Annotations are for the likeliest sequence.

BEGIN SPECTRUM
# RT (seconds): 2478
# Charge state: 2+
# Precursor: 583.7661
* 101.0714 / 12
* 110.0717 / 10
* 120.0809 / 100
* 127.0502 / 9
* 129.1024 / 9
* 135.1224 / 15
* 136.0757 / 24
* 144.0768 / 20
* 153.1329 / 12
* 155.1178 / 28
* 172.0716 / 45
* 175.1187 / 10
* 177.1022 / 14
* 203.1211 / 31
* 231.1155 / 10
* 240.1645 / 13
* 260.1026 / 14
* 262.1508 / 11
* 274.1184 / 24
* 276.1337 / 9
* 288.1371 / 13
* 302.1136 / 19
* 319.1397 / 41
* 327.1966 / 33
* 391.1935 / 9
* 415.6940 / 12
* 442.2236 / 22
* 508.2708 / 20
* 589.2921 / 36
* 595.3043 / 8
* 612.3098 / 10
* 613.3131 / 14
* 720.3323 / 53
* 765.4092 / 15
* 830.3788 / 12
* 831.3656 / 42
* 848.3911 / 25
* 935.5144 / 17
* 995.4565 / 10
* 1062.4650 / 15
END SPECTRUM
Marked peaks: 153.1329 y1+ +K(+6), 240.1645 y2+ +S, 327.1966 y3+ +S, 442.2236 y4+ +D, 589.2921 y5+ +F, 720.3323 y6+ +M, 848.3911 y7+ +Q, 995.4565 y8+ +F, 172.0716 b2+ +NG, 319.1397 b3+ +F, 135.1224 y1-H2O+, 830.3788 y7-H2O+, 831.3656 y7-NH3+, 415.6940 y7-H2O++, 302.1136 b3-NH3+, 144.0768 a2+, 260.1026 int(QM), 276.1337 int(FQ), 101.0714 immonium Q, 120.0809 immonium F
Putative peptide: NGFQMFDSSK(+6) [very strong, 99%]
Elemental formula: C44[13C]6H73N13O17S
Mass error: +0.6 ppm
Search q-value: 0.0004
Protein: Melanotransferrin (Meltf, Q9R0R1)
Residues: 656-665
Observed mass: 1165.518 Da

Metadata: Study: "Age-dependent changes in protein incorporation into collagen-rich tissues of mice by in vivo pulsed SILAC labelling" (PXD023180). The sample is from Mus musculus. Male mice were fed a heavy-lysine SILAC diet for 3-week pulses at different ages (weaning to 7 weeks, with or without a 3-week light chase; 12–15 weeks; 42–45 weeks). The study measured new protein incorporation into cartilage, bone, skin and plasma to follow proteome turnover during skeletal growth and ageing. Sample conditions: treatment: pulsed SILAC heavy lysine diet. The protease here was trypsin. Fragmentation was done with HCD.